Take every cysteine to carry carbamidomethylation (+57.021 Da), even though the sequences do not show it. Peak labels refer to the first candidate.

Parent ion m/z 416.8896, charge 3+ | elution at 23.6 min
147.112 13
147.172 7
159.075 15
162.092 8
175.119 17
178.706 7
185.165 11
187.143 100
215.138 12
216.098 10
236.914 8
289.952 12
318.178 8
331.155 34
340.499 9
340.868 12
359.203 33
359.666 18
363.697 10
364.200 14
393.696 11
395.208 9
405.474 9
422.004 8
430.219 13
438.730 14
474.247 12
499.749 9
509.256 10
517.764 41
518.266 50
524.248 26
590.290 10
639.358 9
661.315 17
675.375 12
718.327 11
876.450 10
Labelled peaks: 175.119: y1 +R, 359.203: y3 +PS, 675.375: y6 +STK, 876.450: y8 +SN, 438.730: y8^2, 474.247: y9^2 +A, 517.764: y10^2 +S, 215.138: b2 +TI, 661.315: b7, 430.219: y8-NH3^2, 509.256: y10-NH3^2, 187.143: a2, 159.075: internal-SA, 518.266: y10^2 iso1
Candidate: TISASNSTKPSR [99%]
Mods: none | Theoretical neutral mass: 1247.6470 Da | Share of listed intensity explained: 56% | Bond coverage: 7 of 11 | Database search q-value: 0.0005 | Precursor neutral mass: 1247.647 Da | Order not shown by the fragments: T1-I2, S5-N6, T8-K9, P10-S11

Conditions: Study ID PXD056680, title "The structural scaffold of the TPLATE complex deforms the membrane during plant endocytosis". The material is from Arabidopsis thaliana. The peptides result from digestion with trypsin.